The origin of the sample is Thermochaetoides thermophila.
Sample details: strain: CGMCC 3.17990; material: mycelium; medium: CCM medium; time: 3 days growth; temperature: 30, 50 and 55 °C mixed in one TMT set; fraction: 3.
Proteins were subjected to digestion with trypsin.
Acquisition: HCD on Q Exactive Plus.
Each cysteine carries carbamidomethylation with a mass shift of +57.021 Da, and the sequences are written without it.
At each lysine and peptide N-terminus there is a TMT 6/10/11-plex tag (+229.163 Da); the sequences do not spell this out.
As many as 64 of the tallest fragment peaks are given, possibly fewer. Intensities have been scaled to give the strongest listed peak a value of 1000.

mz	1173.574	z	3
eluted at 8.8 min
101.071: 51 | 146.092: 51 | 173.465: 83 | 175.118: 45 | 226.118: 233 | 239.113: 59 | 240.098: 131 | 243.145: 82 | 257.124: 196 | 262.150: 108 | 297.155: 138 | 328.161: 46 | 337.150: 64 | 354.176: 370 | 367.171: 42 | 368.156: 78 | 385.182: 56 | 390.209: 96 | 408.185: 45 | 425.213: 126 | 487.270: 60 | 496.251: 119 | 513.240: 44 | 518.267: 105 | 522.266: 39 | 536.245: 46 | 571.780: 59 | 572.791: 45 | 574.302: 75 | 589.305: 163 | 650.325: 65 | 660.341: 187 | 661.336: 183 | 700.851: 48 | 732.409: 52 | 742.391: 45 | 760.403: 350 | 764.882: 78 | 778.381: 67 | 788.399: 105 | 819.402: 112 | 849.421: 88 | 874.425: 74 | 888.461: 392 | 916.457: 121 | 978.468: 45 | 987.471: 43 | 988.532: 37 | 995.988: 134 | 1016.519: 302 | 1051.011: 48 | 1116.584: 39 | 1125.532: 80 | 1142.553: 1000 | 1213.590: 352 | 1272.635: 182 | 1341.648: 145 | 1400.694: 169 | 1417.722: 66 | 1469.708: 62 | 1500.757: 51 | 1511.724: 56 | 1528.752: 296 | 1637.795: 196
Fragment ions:
y1 +R	175.118
y2 +S	262.150
y3 +Q	390.209
y4 +Q	518.267
y5 +A	589.305
y6 +A	660.341
y7 +Q	788.399
y8 +Q	916.457
y10 +PE	1142.553
y10(2+)	571.780
y11 +A	1213.590
y12 +Q	1341.648
y13 +Q	1469.708
y15 +PA	1637.795
y15(2+)	819.402
y18(2+) +PQQ	995.988
b2 +EQ	487.270
b3 +S	574.302
b4 +S	661.336
b5 +V	760.403
b6 +Q	888.461
b7 +Q	1016.519
b9 +QQ	1272.635
b10 +Q	1400.694
b11 +Q	1528.752
y10-NH3	1125.532
y16-H2O(2+)	874.425
y18-NH3(2+)	987.471
y19-H2O(2+)	1051.011
b5-H2O	742.391
b11-NH3	1511.724
a5	732.409
a11	1500.757
int(QP)	226.118
int(QQ)	257.124
int(QPA)	297.155
int(AQQ)	328.161
int(QQP)	354.176
int(QQQ)	385.182
int(QQPA)	425.213
int(PAQQA)	496.251
int(QQQQ)	513.240
int(PQQPA)	522.266
int(PQQPAQ)	650.325
imm. Q	101.071
Peptide call: EQSSVQQQQQQPQQPAQQAPEQQAAQQSR
Confidence: 99%
PTMs: only the fixed ones | Calculated mass: 3517.7097 Da | Backbone bonds with an ion: 22 of 28 | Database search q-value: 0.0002 | Protein match: Mitochondrial respiratory chain complexes assembly protein rca1-like protein (CTHT_0029080, G0S820) | Protein positions: 202-230 | Observed mass: 3517.700 Da | Residues whose order the peaks leave open: E1-Q2, P12-Q14, P15-A16, P20-E21